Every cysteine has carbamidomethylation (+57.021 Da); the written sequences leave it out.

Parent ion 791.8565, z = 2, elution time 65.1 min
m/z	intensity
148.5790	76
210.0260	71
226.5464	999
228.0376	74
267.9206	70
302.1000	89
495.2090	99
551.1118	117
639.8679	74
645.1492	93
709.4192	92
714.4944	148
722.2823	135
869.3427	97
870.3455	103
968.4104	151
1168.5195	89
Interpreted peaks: b3 (302.1000) | y6 (722.2823) | y7 (869.3427) | y7 iso1 (870.3455) | y8 (968.4104) | y10 (1168.5195)
Ranking:
#1 GEDITVVFGCNEDK (90%)
Monoisotopic mass: 1581.6981 Da
Precursor error: +0.2 ppm
Matched intensity: 26%
Backbone bonds with an ion: 5 of 13
Observed mass: 1581.698 Da
Order not fixed by the main ion series: G1-D3, T5-V6, G9-K14

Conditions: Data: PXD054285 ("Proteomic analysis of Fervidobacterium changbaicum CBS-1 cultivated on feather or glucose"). This sample is of Fervidobacterium changbaicum origin. Experimental condition: strain: CBS-1; genome: CP026721. Protease: trypsin. Instrument for these spectra: Orbitrap Exploris 480.